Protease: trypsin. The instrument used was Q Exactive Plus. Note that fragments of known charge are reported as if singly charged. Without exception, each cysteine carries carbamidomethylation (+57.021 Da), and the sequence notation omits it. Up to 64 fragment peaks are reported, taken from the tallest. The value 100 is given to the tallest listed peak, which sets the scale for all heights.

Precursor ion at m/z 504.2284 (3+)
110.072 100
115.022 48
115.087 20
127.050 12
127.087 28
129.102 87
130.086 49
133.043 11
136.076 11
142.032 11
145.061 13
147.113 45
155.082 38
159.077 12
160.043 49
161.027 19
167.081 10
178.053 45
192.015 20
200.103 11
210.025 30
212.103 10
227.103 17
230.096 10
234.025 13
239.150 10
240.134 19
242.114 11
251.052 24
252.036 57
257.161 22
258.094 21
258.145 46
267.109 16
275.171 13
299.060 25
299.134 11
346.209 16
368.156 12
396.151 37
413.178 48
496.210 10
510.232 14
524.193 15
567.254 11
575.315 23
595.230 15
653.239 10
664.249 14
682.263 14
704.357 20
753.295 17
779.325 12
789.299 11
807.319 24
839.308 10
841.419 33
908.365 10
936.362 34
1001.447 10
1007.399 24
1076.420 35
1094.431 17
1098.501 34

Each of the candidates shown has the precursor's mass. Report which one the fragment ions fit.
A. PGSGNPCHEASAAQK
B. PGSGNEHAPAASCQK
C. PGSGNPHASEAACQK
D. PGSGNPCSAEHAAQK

Answer: A (PGSGNPCHEASAAQK). b and y ion matches: 17 for A, 7 for B, 9 for C and 12 for D.

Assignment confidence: 0.99
Annotation:
- Imm-H, 110.07
- internal-GS-H2O, 127.05
- a(2), 127.09
- y(1)-H2O, 129.10
- y(1)-NH3, 130.09
- Imm-C(cam), 133.04
- internal-GS, 145.06
- y(1), 147.11
- b(2), 155.08
- internal-AS, 159.08
- internal-AQ, 200.10
- internal-NP, 212.10
- b(3), 242.11
- y(2)-H2O, 257.16
- y(2)-NH3, 258.15
- internal-HE, 267.11
- y(2), 275.17
- b(4), 299.13
- y(3), 346.21
- b(5)-NH3, 396.15
- b(5), 413.18
- b(6), 510.23
- internal-PCHE, 524.19
- y(6), 575.32
- internal-PCHEA, 595.23
- b(7)-NH3, 653.24
- internal-PCHEAS, 682.26
- y(7), 704.36
- a(8), 779.33
- b(8), 807.32
- y(8), 841.42
- a(9), 908.37
- b(9), 936.36
- y(9), 1001.45
- b(10), 1007.40
- b(11)-H2O, 1076.42
- b(11), 1094.43
- y(10), 1098.50